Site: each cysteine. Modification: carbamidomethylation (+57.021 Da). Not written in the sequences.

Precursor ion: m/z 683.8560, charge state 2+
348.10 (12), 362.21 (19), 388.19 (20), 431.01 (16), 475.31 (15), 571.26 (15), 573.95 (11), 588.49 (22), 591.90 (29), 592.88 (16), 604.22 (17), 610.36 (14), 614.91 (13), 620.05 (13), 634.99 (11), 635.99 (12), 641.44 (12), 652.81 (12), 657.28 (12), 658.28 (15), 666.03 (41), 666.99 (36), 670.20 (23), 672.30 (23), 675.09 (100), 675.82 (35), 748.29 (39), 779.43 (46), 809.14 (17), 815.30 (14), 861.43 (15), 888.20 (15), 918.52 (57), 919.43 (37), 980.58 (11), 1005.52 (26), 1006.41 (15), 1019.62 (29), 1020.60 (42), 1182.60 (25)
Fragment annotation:
- 362.21: y3 +NTK
- 475.31: y4 +L
- 588.49: y5 +L
- 748.29: y6 +C
- 861.43: y7 +L
- 918.52: y8 +G
- 1019.62: y9 +T
- 1182.60: y10 +Y
- 591.90: y10++
- 348.10: b3 +SPY
- 779.43: b7
- 1005.52: b9 +LL
- 571.26: y5-NH3
- 675.09: prec-H2O++
- 675.82: prec-NH3++
- 919.43: y8 iso1
- 1006.41: b9 iso1
Suggested sequence: SPYTGLCLLNTK, probability 0.99
PTMs: only the fixed ones; Formula: C60H99N15O19S; Theoretical neutral mass: 1365.6962 Da; Explained intensity: 56%; Bond coverage: 8 of 11; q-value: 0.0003; Taxon: Ceratopteris richardii; Measured neutral mass: 1365.697 Da; Stretches of unproven order: S1-P2, N10-K12

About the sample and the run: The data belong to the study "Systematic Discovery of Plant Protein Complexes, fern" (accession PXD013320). Source organism: Ceratopteris richardii. Recorded for this sample: run type: fraction series; material: frond extract; extract: native extract, size exclusion chromatography. Proteins were subjected to digestion with trypsin. MS instrument: Orbitrap Fusion. Fragment tolerance: 0.5 m/z.